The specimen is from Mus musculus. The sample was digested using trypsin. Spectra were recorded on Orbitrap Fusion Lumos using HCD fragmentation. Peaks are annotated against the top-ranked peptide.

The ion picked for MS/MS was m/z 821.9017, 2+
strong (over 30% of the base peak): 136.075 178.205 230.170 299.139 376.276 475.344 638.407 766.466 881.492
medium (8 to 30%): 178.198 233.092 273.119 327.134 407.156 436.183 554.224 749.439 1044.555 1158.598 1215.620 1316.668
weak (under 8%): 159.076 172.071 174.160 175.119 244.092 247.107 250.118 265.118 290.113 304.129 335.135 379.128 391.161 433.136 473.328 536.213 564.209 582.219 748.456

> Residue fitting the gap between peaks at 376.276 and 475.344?
The separation is 99.068, consistent with valine (V) at residue mass 99.068.

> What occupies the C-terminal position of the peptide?
Lysine [K].

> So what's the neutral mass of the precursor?
The neutral mass is 1641.789 Da, from (m/z − 1.00728) × 2.

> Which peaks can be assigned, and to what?
Y immonium at 136.075 | internal TG at 159.076 | internal GN at 172.071 | cleaved tag at 230.170 | internal DQ at 244.092 | internal YT-18 at 247.107 | internal YT at 265.118 | internal TGN at 273.119 | a2 at 299.139 | b2 at 327.134 | internal GNY at 335.135 | y1 at 376.276 | internal YDQ at 407.156 | internal YTGN at 436.183 | y2 at 475.344 | b5-17 at 582.219 | y3 at 638.407 | y4-18 at 748.456 | y4-17 at 749.439 | y4 at 766.466 | y5 at 881.492 | y6 at 1044.555 | y7 at 1158.598 | y8 at 1215.620 | y9 at 1316.668

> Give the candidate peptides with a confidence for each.
  YYTGNYDQYVK(+229.16) 0.99

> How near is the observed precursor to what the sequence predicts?
Referenced to the computed m/z of 821.9012, the error is +0.7 ppm.

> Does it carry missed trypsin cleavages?
None.

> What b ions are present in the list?
b2.